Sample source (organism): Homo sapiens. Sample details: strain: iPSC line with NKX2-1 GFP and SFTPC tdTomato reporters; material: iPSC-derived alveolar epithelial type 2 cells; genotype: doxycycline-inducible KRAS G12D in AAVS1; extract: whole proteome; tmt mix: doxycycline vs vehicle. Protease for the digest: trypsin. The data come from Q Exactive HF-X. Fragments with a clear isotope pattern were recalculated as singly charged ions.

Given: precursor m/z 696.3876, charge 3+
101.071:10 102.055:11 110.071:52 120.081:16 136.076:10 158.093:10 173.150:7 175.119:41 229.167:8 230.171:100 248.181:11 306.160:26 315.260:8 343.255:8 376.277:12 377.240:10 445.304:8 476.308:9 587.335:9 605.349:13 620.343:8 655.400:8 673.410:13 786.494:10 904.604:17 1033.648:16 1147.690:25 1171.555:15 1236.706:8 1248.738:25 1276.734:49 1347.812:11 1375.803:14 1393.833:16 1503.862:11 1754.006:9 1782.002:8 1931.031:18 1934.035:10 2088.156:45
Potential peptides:
1. [+229.1629]-LGSVSLIPLRGSENEMR: fairly high
Mods: a TMT 6/10/11-plex tag on the N-terminus
Elemental formula: C86[13C]4H156N25[15N]O28S
Error: +0.1 ppm
Cleavages seen: 5 of 16
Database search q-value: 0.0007
Species: Homo sapiens
Measured neutral mass: 2086.141 Da
Fragment matches: y1 at 175.119 | y2 at 306.160 | b1 at 343.255 | b5 at 673.410 | b6 at 786.494 | b15 at 1782.002 | y1-NH3 at 158.093 | y10-NH3 at 1171.555 | b5-H2O at 655.400 | a1 at 315.260 | a15 at 1754.006 | E immonium at 102.055 | intact tag at 230.171